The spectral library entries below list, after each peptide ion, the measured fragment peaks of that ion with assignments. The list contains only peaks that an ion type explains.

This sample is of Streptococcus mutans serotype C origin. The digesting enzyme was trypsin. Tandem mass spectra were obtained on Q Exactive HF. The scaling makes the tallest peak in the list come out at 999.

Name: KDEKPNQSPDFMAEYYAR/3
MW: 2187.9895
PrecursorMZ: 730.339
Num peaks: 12
175.120 122 y1
212.102 141 int PN
213.087 185 int PD
501.264 106 b4
572.281 424 y4
701.320 485 y5
772.362 999 y6
903.401 590 y7
927.453 131 b8
1050.461 481 y8
1165.498 328 y9
1262.551 826 y10
Probability: 99%

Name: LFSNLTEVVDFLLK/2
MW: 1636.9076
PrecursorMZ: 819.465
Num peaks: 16
120.081 999 F immonium
129.101 143 y1-H2O
147.112 110 y1
202.082 252 int SN
233.164 783 a2
261.159 433 b2
348.192 70 b3
373.281 101 y3
520.349 258 y4
635.374 238 y5
734.441 224 y6
833.508 79 y7
962.550 338 y8
1063.599 633 y9
1290.724 117 y11
1377.738 254 y12
Probability: 99%